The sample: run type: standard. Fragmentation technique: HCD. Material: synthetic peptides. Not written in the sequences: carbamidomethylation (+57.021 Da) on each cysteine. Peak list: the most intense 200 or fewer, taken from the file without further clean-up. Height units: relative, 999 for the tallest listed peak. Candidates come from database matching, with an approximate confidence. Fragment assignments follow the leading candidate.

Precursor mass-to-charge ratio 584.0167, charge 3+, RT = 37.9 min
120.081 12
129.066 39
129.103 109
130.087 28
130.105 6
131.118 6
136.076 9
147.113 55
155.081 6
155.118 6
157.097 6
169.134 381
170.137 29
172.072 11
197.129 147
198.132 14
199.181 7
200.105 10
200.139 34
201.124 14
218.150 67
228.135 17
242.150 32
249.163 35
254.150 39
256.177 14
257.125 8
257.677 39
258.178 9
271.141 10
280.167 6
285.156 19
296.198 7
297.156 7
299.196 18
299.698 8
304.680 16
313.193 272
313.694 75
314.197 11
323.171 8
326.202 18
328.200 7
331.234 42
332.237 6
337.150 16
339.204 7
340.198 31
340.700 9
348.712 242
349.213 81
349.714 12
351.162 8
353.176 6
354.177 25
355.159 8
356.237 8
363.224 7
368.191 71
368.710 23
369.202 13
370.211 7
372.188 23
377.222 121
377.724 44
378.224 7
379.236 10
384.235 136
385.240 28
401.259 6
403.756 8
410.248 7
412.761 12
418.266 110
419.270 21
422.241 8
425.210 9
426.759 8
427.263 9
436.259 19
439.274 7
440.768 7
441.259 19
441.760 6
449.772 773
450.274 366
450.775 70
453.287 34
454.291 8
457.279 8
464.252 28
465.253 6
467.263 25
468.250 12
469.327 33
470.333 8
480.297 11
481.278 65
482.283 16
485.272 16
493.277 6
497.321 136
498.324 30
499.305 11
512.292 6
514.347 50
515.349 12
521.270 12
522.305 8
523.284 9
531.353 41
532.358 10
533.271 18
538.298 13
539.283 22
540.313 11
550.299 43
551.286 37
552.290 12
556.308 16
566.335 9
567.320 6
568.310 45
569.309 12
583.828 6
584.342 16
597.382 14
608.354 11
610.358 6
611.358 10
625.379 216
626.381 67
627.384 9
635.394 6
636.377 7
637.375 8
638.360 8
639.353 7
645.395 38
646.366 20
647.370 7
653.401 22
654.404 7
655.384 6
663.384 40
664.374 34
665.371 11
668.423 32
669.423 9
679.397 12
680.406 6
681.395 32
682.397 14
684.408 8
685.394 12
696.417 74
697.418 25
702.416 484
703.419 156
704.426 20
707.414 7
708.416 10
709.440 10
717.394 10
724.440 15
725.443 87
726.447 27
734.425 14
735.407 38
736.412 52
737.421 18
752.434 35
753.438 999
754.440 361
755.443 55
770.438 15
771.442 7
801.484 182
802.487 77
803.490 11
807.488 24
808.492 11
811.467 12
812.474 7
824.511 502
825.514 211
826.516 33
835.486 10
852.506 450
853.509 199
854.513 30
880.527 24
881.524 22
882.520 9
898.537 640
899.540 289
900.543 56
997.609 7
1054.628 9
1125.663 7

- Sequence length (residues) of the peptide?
  17 residues.

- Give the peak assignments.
  b2-NH3^2+ 120.081; internal AG 129.066; y1-H2O 129.103; y1-NH3 130.087; y1-H2O isotope 130.105; y1 147.113; internal GV 157.097; internal VP-CO 169.134; internal VP-CO isotope 170.137; internal GN 172.072; internal VP 197.129; internal VP isotope 198.132; internal QA 200.105; y2-H2O 200.139; y2-NH3 201.124; y2 218.150; internal VQ 228.135; internal QL 242.150; b4^2+ 249.163; internal GVP 254.150; b2 256.177; internal QAG 257.125; internal VGN 271.141; internal GNL 285.156; internal VPV 296.198; b5-NH3^2+ 304.680; b5^2+ 313.193; b5^2+ isotope 313.694; b5^2+ 2nd isotope 314.197; y3 331.234; y3 isotope 332.237; b6-NH3^2+ 340.198; b6-NH3^2+ isotope 340.700; b6^2+ 348.712; b6^2+ isotope 349.213; b6^2+ 2nd isotope 349.714; a3 356.237; internal PVGN 368.191; b7-NH3^2+ 368.710; internal QLQ 370.211; internal GNLS 372.188; b7^2+ 377.222; b7^2+ isotope 377.724; b7^2+ 2nd isotope 378.224; b3 384.235; b3 isotope 385.240; y4 418.266; y4 isotope 419.270; b8^2+ 426.759; y9-H2O^2+ 440.768; y9-NH3^2+ 441.259; y9-NH3^2+ isotope 441.760; y9^2+ 449.772; y9^2+ isotope 450.274; y9^2+ 2nd isotope 450.775; a4 469.327; a4 isotope 470.333; b4-NH3 480.297; internal PVGNL 481.278; internal PVGNL isotope 482.283; b4 497.321; b4 isotope 498.324; y10^2+ 499.305; y5 531.353; y5 isotope 532.358; internal PVGNLS 568.310; internal PVGNLS isotope 569.309; a5 597.382; b5-NH3 608.354; b5 625.379; b5 isotope 626.381; b5 2nd isotope 627.384; y6 645.395; a6 668.423; a6 isotope 669.423; y7-H2O 684.408; y7-NH3 685.394; b6 696.417; b6 isotope 697.418; y7 702.416; y7 isotope 703.419; y7 2nd isotope 704.426; a7 725.443; a7 isotope 726.447; b7-NH3 736.412; b7-NH3 isotope 737.421; b7 753.438; b7 isotope 754.440; b7 2nd isotope 755.443; y8 801.484; y8 isotope 802.487; y8 2nd isotope 803.490; a8 824.511; a8 isotope 825.514; a8 2nd isotope 826.516; b8-NH3 835.486; b8 852.506; b8 isotope 853.509; b8 2nd isotope 854.513; y9-H2O 880.527; y9-H2O isotope 881.524; y9-H2O 2nd isotope 882.520; y9 898.537; y9 isotope 899.540; y9 2nd isotope 900.543; y10 997.609; y11 1054.628; y12 1125.663

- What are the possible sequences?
  RVQLQAGVPVGNLSLAK, 0.99

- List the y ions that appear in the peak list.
  y1, y2, y3, y4, y5, y6, y7, y8, y9, y10, y11 and y12.

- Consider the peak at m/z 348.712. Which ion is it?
  m/z 348.712, ion b6^2+, the first 6 residues (RVQLQA), charge 2+.

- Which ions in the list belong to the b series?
  b2, b3, b4, b5, b6, b7 and b8.

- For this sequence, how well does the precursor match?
  Compared with the calculated m/z (584.0160), the error amounts to +1.2 ppm.